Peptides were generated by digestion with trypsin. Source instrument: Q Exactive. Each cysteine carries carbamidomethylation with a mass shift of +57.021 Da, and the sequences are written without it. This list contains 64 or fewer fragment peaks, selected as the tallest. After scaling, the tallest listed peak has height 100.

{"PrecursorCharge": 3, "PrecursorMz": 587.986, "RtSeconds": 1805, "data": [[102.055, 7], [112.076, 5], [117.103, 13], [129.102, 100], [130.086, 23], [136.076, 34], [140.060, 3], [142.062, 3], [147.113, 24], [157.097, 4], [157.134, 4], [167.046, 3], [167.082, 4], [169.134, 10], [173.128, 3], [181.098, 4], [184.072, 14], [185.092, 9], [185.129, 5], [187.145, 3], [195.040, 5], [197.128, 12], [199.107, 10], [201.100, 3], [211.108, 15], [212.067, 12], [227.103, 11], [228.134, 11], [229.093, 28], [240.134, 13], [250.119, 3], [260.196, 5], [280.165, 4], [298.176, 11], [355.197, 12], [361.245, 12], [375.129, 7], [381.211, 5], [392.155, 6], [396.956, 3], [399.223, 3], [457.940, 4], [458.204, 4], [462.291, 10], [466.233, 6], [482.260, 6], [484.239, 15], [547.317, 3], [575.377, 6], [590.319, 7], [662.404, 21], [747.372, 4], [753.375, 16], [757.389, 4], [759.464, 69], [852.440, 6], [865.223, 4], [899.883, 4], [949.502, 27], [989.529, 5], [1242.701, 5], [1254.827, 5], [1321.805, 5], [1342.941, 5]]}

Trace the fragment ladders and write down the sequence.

The precursor at m/z 587.986 with charge 3+ has a neutral mass of 1760.936 Da.

y fragments, read from the C-terminus, starting with one water and one proton (19.018):
y1 147.113: +128.095 = K
y2 260.196: +113.083 = L/I
y3 361.245: +101.049 = T
y4 462.291: +101.046 = T
y5 575.377: +113.086 = L/I
y6 662.404: +87.027 = S
y7 759.464: +97.060 = P
y? 1242.701: +483.237 = a gap, left open
MH+ - last y ion: 519.24 = a gap, left open

Take a proton (1.007) as the start and read the b series from the N-terminus:
b2 229.093: +228.086 = tentatively M + P, or N + N, order unknown
b3 392.155: +163.062 = Y

The complement of y 1242.701 lies 128.09 from b 392.155: K

Putting the steps together: <228.086>YK<483.237>PSLTTLK. This is not a full sequence. Leu and Ile weigh the same, so both are written L.

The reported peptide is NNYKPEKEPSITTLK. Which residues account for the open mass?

The gap of 228.086 is NN, calculated 228.086.
The gap of 483.237 is PEKE, calculated 483.233.
Its calculated mass is 1760.931 Da, and the precursor gives 1760.936.

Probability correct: 99%
Explained peaks: 129.102 [y1-H2O], 759.464 [y7], 136.076 [Y immonium], 229.093 [b2], 147.113 [y1], 130.086 [y1-NH3], 662.404 [y6], 484.239 [internal PEKE], 355.197 [internal KPE], 212.067 [b2-NH3], 361.245 [y3], 298.176 [internal PSI], 462.291 [y4], 102.055 [E immonium], 375.129 [b3-NH3], 392.155 [b3], 575.377 [y5], 1242.701 [y11], 260.196 [y2], 280.165 [internal PSI-H2O], 201.100 [a2], 399.223 [internal PSIT]